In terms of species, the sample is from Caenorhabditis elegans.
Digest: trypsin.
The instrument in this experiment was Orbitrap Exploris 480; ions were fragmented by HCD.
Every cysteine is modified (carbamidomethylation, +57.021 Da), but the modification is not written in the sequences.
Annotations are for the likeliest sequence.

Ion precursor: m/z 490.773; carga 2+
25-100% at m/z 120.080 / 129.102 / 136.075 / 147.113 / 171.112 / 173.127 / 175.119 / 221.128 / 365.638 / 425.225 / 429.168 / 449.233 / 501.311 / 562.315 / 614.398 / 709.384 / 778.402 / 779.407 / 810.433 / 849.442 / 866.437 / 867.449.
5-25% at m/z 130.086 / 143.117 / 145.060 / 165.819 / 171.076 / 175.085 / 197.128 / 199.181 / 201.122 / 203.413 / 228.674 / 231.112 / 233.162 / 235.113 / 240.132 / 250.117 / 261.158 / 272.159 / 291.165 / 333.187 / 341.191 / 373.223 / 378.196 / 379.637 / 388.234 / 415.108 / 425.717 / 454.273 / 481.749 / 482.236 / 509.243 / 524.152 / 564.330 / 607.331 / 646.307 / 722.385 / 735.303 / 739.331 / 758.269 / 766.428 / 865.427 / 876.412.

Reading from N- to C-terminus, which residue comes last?
Lysine, written K.

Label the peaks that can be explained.
120.080 (Imm-F); 129.102 (y1-H2O); 130.086 (y1-NH3); 143.117 (a2); 145.060 (internal SG); 147.113 (y1); 171.112 (b2); 233.162 (internal FI-CO); 261.158 (internal FI); 272.159 (b3); 291.165 (y3); 378.196 (y4); 425.225 (y9-H2O²⁺); 425.717 (y9-NH3²⁺); 449.233 (y5); 562.315 (y6); 709.384 (y7); 810.433 (y8); 849.442 (y9-H2O); 867.449 (y9)

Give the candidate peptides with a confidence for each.
LGTFIASGSK (prob. 99%)

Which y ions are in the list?
y1, y3, y4, y5, y6, y7, y8 and y9.

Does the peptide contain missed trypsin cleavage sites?
None were missed.

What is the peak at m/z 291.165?
It is y3 at m/z 291.165: the last 3 residues (GSK), charge 1+.